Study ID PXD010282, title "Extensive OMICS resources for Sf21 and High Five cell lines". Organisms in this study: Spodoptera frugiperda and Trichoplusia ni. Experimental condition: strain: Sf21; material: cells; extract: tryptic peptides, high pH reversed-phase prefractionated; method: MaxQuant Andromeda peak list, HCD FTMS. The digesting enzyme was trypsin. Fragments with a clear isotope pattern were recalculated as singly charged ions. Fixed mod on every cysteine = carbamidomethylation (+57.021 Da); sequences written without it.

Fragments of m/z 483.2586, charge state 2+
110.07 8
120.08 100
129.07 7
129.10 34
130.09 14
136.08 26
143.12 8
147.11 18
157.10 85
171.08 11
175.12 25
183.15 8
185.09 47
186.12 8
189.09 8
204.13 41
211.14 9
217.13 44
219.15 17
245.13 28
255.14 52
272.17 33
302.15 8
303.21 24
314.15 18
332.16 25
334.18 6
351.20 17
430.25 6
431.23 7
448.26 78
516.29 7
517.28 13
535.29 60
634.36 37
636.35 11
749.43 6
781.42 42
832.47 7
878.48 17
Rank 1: SPFVSPFGK [0.99]
PTMs: none
Monoisotopic mass: 964.5018 Da
Precursor error: +0.9 ppm
Cleavages seen: 8 of 8
Neutral mass: 964.503 Da
Peak annotations: 120.08 = immonium F, 157.10 = a2, 448.26 = y4, 535.29 = y5, 185.09 = b2, 217.13 = int(PF-CO), 781.42 = y7, 204.13 = y2, 634.36 = y6, 129.10 = y1-H2O, 245.13 = int(PF), 332.16 = b3, 147.11 = y1, 314.15 = b3-H2O, 351.20 = y3, 878.48 = y8, 130.09 = y1-NH3, 517.28 = y5-H2O, 302.15 = int(PFG), 186.12 = y2-H2O, 431.23 = b4, 430.25 = y4-H2O, 334.18 = y3-NH3